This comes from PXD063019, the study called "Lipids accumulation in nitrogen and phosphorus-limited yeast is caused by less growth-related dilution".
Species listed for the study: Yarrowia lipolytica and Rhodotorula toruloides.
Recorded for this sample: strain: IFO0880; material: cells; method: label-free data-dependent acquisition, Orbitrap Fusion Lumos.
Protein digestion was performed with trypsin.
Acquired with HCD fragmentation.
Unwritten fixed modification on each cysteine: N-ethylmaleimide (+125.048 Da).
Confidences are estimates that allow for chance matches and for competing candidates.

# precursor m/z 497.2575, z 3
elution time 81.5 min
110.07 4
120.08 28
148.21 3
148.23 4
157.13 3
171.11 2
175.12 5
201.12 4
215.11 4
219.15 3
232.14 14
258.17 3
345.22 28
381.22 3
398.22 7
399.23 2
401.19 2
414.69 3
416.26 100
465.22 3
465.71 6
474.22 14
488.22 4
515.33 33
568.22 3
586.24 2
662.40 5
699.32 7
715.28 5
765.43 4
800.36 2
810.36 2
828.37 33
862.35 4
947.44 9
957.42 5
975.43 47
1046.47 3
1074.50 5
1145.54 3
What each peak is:
- 175.12: y1 +R
- 232.14: y2 +G
- 345.22: y3 +L
- 416.26: y4 +A
- 515.33: y5 +V
- 258.17: y5^2
- 662.40: y6 +F
- 398.22: b3 +LFH
- 699.32: b5 +WD
- 828.37: b6 +E
- 414.69: b6^2
- 975.43: b7 +F
- 488.22: b7^2
- 1074.50: b8 +V
- 1145.54: b9 +A
- 215.11: y2-NH3
- 399.23: y4-NH3
- 810.36: b6-H2O
- 957.42: b7-H2O
- 947.44: a7
- 171.11: internal VA
- 568.22: internal HWDE
- 586.24: internal FHWD
- 110.07: Imm-H
- 120.08: Imm-F
Peptide candidates:
1) LFHWDEFVALGR | 99%
Modifications: none | Elemental formula: C72H100N18O17 | Matched intensity: 85% | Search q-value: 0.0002 | Precursor neutral mass: 1488.751 Da | Order taken from the database: L1-H3, W4-D5